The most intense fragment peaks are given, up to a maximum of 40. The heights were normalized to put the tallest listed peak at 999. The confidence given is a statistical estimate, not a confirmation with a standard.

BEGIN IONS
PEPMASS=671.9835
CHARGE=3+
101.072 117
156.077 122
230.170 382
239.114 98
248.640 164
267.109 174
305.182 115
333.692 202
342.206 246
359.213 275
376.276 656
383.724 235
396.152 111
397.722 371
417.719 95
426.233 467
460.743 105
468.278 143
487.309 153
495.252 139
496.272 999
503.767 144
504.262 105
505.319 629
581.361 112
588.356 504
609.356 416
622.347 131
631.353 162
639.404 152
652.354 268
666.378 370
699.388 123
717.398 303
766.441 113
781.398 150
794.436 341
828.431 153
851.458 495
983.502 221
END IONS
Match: [TMT6plex]-EHLGQGS[Phospho]SQEM[Oxidation]EK[TMT6plex] (moderate); or [TMT6plex]-EHLGQGSS[Phospho]QEM[Oxidation]EK[TMT6plex] (very weak)
Species: Rattus norvegicus
Neutral mass: 2012.929 Da
Peak labels (first sequence):
101.072 imm Q
230.170 whole tag
248.640 b2++
305.182 b3++
333.692 b4++
359.213 b1
376.276 y1
397.722 b5++
417.719 b6-NH3++
426.233 b6++
460.743 b7-H3PO4++
468.278 a2
487.309 y2-H2O
496.272 b2
504.262 b8-H3PO4++
505.319 y2
581.361 a3
588.356 y3-CH4SO
609.356 b3
652.354 y3
666.378 b4
717.398 y4-CH4SO
766.441 a5
781.398 y4
794.436 b5
851.458 b6

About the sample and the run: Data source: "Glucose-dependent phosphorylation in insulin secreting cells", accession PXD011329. The sample comes from Rattus norvegicus. The sample: strain: INS-1E; material: cell lysate; medium: Krebs-Ringer bicarbonate HEPES buffer; extract: TiO2 phosphopeptide-enriched; multiplexed conditions: high glucose 16.7 mM and low glucose 2.5 mM at 5, 30 and 60 min. Digestion of the proteins employed trypsin. Mass spectrometer used: LTQ Orbitrap Elite.